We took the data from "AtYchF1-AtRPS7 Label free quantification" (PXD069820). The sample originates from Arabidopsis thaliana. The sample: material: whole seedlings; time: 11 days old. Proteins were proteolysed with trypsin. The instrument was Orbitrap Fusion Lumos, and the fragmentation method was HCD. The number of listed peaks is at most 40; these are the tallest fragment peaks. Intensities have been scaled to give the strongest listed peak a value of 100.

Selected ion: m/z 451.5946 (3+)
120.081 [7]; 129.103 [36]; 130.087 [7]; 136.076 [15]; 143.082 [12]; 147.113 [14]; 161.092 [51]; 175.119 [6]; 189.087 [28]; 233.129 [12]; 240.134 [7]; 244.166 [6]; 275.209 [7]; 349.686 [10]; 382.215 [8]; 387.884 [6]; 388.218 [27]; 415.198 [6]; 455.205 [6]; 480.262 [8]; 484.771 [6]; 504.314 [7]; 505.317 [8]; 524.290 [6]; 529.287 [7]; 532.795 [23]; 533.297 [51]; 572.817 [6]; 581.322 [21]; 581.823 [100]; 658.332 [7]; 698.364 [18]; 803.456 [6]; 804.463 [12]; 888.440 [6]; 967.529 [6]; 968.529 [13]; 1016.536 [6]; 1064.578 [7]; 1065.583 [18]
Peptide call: [+43.0058]-IKEKLPGYHPK
Estimated probability: 0.25
Not ruled out: IK[+43.0058]EKLPGYHPK (0.05)
The fragments leave the site open.
Neutral mass: 1351.762 Da
Assigned peaks, taking the likeliest candidate: 129.103 a1 | 130.087 y1-NH3 | 136.076 imm. Y | 147.113 y1 | 244.166 y2 | 349.686 y6^2 | 698.364 y6